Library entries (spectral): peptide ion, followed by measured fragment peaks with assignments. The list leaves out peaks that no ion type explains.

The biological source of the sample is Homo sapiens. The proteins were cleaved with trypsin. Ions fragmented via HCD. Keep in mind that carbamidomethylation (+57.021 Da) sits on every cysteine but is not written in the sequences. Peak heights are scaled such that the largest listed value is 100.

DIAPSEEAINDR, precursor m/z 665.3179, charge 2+
141.102 / 10 = internal AP-CO
157.097 / 7 = internal PS-CO
169.097 / 10 = internal AP
175.119 / 27 = y1+
185.092 / 14 = internal PS
201.123 / 92 = a2+
229.118 / 53 = b2+
300.155 / 7 = b3+
404.189 / 9 = y3+
443.177 / 8 = internal PSEE
514.216 / 9 = internal PSEEA
515.743 / 43 = y9++
517.272 / 11 = y4+
588.309 / 27 = y5+
717.352 / 25 = y6+
846.394 / 30 = y7+
933.426 / 68 = y8+
1030.478 / 100 = y9+
1101.512 / 27 = y10+
Reliability: 99%

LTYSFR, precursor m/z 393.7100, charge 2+
120.080 / 3 = imm F
136.076 / 13 = imm Y
175.119 / 8 = y1+
187.144 / 35 = a2+
215.139 / 20 = b2+
305.159 / 4 = y2-NH3+
409.220 / 17 = y3+
572.283 / 100 = y4+
673.323 / 30 = y5+
Reliability: 95%

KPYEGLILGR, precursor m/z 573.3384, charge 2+
136.076 / 6 = imm Y
158.092 / 3 = y1-NH3+
175.119 / 10 = y1+
208.144 / 3 = b2-H2O+
209.129 / 7 = b2-NH3+
226.155 / 15 = b2+
232.141 / 4 = y2+
233.129 / 20 = internal PY-CO
261.123 / 11 = internal PY
300.155 / 3 = internal EGL
328.197 / 4 = y3-NH3+
345.225 / 14 = y3+
371.209 / 13 = b3-H2O+
390.167 / 7 = internal PYE
447.186 / 3 = internal PYEG
458.310 / 8 = y4+
509.291 / 21 = y9++
560.269 / 4 = internal PYEGL
564.333 / 29 = prec-H2O++
564.829 / 31 = prec-NH3++
571.393 / 4 = y5+
628.415 / 40 = y6+
673.355 / 3 = internal PYEGLI
739.450 / 4 = y7-H2O+
757.458 / 47 = y7+
920.520 / 63 = y8+
1000.546 / 3 = y9-NH3+
1017.574 / 100 = y9+
Reliability: 99%

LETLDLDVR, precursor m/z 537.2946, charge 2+
158.092 / 3 = y1-NH3+
175.119 / 13 = y1+
201.123 / 2 = internal LD-CO
215.139 / 50 = a2+
229.118 / 3 = internal LD
243.134 / 27 = b2+
257.160 / 4 = y2-NH3+
274.187 / 100 = y2+
312.154 / 2 = internal TLD-H2O
326.171 / 9 = b3-H2O+
330.165 / 2 = internal TLD
344.144 / 2 = internal DLD
344.181 / 6 = b3+
389.214 / 7 = y3+
502.298 / 17 = y4+
617.324 / 30 = y5+
730.408 / 13 = y6+
831.456 / 41 = y7+
942.489 / 5 = y8-H2O+
960.497 / 4 = y8+
Reliability: 99%

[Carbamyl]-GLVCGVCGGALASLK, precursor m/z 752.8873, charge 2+
129.102 / 24 = y1-H2O+
147.113 / 20 = y1+
186.123 / 17 = a2+
214.119 / 100 = b2+
285.192 / 29 = a3+
313.186 / 65 = b3+
317.127 / 24 = internal VCG
347.228 / 19 = y3+
418.264 / 17 = y4+
596.792 / 16 = y12++
716.436 / 32 = y8+
876.461 / 77 = y9+
1032.556 / 54 = y11+
1192.584 / 57 = y12+
Reliability: 99%